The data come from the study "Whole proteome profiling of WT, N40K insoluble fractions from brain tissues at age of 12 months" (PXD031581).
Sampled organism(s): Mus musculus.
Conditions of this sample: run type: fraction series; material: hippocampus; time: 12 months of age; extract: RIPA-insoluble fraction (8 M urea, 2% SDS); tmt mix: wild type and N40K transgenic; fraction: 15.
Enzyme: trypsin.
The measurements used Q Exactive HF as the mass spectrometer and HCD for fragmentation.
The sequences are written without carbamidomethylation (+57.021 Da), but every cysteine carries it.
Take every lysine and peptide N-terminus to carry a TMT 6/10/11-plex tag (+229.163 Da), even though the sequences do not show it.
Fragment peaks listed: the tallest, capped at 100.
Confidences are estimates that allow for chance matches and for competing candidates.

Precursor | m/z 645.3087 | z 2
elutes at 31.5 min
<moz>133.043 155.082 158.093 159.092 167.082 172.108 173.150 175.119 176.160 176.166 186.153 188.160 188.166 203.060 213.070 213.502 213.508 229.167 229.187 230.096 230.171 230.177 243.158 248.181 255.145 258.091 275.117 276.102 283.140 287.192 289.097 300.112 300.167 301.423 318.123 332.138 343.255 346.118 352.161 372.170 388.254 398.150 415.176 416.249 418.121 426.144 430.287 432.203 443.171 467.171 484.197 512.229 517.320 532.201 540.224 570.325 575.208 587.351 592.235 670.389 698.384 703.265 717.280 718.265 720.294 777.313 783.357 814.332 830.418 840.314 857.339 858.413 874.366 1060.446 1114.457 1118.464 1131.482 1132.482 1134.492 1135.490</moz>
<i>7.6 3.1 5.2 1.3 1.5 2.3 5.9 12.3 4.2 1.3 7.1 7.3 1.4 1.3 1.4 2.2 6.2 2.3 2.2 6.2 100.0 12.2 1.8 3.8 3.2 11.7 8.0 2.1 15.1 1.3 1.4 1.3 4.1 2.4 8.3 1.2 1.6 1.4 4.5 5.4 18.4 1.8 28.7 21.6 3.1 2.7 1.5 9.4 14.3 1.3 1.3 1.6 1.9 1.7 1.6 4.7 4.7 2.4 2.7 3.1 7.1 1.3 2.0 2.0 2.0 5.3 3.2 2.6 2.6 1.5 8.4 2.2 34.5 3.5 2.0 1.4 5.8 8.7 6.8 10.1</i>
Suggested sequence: WPGQCPCR
Confidence in the match: 99%
PTMs: only the fixed ones
Formula: C52[13C]4H85N16[15N]O14S2
Explained intensity: 64%
Taxon: Mus musculus
Neutral mass: 1288.603 Da
Stretches of unproven order: P6-C7
Peak assignments: [(133.043, "immonium C(cam)"), (158.093, "y1-NH3"), (159.092, "immonium W"), (175.119, "y1"), (230.171, "tag ion"), (283.140, "int PGQ"), (318.123, "y2-NH3"), (346.118, "int GQC"), (388.254, "a1"), (415.176, "y3-NH3"), (416.249, "b1"), (418.121, "int CPC"), (432.203, "y3"), (443.171, "int PGQC"), (540.224, "int PGQCP"), (570.325, "b3"), (575.208, "y4-NH3"), (592.235, "y4"), (670.389, "a4"), (698.384, "b4"), (703.265, "y5-NH3"), (720.294, "y5"), (777.313, "y6"), (830.418, "a5"), (857.339, "y7-NH3"), (858.413, "b5"), (874.366, "y7")]